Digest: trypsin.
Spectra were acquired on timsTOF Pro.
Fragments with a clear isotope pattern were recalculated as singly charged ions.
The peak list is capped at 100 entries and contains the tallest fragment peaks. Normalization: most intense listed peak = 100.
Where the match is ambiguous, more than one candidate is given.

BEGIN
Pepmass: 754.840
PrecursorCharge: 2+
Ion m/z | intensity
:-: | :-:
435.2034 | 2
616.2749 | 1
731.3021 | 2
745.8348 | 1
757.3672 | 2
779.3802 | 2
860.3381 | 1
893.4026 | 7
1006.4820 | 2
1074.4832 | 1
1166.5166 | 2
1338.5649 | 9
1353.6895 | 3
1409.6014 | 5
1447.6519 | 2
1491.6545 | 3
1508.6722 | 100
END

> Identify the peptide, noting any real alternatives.
1) VAGDC[+57.0215]LDEK[+86.0368]QC[+57.0215]K (highly likely, 90%)

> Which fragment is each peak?
  435.2034 y3
  616.2749 b6
  731.3021 b7
  745.8348 precursor-H2O(2+)
  860.3381 b8
  893.4026 y6
  1006.4820 y7
  1074.4832 b9
  1166.5166 y8
  1338.5649 y10
  1409.6014 y11
  1508.6722 precursor